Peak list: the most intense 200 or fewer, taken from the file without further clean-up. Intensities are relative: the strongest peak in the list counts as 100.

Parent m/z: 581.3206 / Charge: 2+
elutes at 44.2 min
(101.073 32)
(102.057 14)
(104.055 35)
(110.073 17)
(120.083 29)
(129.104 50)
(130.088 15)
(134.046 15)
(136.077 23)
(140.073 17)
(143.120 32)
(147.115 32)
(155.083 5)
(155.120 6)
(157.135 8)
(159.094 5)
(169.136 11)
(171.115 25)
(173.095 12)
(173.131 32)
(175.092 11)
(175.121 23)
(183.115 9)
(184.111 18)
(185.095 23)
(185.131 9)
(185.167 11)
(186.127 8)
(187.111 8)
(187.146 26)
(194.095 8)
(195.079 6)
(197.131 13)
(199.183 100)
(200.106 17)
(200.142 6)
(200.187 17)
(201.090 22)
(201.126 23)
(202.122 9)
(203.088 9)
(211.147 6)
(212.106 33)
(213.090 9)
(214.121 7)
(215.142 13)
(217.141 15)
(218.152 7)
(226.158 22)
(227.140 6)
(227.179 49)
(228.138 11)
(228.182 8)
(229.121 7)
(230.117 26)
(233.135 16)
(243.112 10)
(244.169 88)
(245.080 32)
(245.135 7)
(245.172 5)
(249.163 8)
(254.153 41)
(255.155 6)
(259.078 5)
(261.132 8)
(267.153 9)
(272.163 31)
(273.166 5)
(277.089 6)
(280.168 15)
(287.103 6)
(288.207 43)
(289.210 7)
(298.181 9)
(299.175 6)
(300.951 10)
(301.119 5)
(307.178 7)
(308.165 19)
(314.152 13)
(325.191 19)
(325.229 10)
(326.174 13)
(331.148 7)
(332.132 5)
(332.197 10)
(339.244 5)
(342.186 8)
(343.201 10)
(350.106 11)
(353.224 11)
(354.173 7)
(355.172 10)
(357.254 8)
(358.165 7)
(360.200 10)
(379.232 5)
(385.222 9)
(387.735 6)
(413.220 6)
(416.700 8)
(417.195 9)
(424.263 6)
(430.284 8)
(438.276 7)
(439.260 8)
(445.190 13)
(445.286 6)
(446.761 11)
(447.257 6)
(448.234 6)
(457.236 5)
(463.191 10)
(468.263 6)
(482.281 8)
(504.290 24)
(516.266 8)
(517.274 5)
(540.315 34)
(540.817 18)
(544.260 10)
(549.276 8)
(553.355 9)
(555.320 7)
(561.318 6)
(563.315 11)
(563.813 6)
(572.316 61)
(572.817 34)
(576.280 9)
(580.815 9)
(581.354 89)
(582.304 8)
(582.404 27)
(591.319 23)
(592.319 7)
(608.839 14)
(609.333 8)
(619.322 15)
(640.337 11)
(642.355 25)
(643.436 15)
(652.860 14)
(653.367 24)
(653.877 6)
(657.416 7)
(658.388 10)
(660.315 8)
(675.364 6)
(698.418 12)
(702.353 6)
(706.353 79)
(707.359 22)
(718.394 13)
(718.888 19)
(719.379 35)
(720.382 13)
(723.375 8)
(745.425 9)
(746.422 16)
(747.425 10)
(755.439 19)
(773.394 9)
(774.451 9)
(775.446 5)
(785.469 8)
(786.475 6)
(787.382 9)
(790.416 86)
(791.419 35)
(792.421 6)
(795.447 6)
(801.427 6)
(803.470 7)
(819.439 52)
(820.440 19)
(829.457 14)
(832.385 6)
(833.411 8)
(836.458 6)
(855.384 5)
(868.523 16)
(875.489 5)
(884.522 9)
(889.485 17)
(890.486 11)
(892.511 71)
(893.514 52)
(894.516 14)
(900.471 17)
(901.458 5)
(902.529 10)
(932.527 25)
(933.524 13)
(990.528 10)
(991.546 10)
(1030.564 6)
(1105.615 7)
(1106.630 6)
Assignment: QTILSDM(+15.99)LPK, confident
Modifications: oxidation on M7
Calculated monoisotopic mass: 1160.6111 Da
Explained intensity: 28%
Cleavages seen: 8 of 9
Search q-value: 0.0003
Observed mass: 1160.627 Da
Ions assigned: a1 at 101.073 | immonium M at 104.055 | y1-H2O at 129.104 | y1-NH3 at 130.088 | y1 at 147.115 | a2 at 202.122 | b2-H2O at 212.106 | b2-NH3 at 213.090 | y2-H2O at 226.158 | y2-NH3 at 227.140 | b2 at 230.117 | y2 at 244.169 | y2+i at 245.172 | b3-H2O at 325.191 | b3-NH3 at 326.174 | y3-H2O at 339.244 | b3 at 343.201 | internal SDM(+15.99) at 350.106 | y3 at 357.254 | b4-H2O at 438.276 | b4-NH3 at 439.260 | internal LSDM(+15.99) at 463.191 | y4 at 504.290 | y5-CH4SO at 555.320 | precursor-H2O^2 at 572.316 | precursor-H2O^2+i at 572.817 | y5 at 619.322 | b6-H2O at 640.337 | y6-CH4SO at 642.355 | y6 at 706.353 | y6+i at 707.359 | y7-CH4SO at 755.439 | b7-H2O at 787.382 | y7-H2O at 801.427 | y7 at 819.439 | y7+i at 820.440 | y8-CH4SO at 868.523 | y8 at 932.527 | y8+i at 933.524
Likely interfering peptide: GLTVAQSTDLR (2+, m/z 580.83): b2 at 171.115 | y1 at 175.121 | b3 at 272.163 | y2 at 288.207 | y5 at 591.319 | y6 at 719.379 | y7 at 790.416 | y8 at 889.485 | y9 at 990.528

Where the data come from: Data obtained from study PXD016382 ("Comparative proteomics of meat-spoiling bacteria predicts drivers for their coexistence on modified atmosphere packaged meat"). The protease here was trypsin. How were the spectra acquired? On Q Exactive HF-X, using HCD.